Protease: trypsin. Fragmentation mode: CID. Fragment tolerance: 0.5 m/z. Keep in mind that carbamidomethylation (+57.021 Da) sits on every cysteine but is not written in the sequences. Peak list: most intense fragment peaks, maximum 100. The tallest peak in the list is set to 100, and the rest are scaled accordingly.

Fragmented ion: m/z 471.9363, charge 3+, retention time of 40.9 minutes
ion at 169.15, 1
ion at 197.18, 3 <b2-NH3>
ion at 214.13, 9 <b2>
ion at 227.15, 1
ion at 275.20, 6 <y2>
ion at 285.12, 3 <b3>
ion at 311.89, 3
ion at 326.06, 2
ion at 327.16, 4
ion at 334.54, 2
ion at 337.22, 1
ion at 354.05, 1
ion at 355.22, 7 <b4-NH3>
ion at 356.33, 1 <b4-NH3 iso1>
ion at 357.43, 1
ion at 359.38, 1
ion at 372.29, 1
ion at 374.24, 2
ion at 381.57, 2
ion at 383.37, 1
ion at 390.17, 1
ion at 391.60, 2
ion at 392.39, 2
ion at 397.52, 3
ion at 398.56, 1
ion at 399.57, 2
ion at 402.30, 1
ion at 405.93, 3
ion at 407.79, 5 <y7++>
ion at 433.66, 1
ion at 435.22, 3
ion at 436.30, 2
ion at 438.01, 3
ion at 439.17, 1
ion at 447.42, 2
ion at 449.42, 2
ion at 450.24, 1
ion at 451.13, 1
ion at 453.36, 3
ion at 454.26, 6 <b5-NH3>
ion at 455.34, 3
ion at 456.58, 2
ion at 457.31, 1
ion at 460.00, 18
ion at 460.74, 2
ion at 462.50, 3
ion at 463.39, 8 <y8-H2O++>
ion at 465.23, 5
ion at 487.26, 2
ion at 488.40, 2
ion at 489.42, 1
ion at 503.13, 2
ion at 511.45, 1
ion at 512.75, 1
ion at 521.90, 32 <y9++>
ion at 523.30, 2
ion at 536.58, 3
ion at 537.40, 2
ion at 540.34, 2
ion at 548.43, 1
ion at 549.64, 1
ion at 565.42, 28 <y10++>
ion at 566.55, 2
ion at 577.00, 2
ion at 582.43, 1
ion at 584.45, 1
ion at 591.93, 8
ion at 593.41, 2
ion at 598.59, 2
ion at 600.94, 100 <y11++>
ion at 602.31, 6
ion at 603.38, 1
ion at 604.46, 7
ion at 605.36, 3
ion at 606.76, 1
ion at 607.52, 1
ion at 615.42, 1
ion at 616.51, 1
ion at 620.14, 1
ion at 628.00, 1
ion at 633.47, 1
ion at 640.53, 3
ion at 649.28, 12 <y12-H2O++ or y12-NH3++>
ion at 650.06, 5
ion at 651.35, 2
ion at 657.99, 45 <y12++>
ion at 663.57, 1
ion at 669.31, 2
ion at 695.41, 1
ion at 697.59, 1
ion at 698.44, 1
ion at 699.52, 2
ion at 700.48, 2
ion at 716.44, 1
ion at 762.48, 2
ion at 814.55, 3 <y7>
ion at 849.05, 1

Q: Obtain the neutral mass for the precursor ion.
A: 1412.787 Da, found by subtracting 1.00728 from the m/z and multiplying the difference by 3.

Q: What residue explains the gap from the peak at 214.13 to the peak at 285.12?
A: It works out to 70.99, which fits alanine (A) (residue mass 71.04).

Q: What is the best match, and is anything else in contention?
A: VNASVEPTLIDKK
Confidence: 99%
Other contenders: -

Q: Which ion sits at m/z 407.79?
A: m/z 407.79 is assigned as y7++, that is, the last 7 residues (PTLIDKK), charge 2+.

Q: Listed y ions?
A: y2, y7, y9, y10, y11 and y12.

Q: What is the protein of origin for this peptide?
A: Homoserine dehydrogenase (metL, A0A0H3K8E1), residues 259 to 271.

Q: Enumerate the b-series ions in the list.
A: b2 and b3.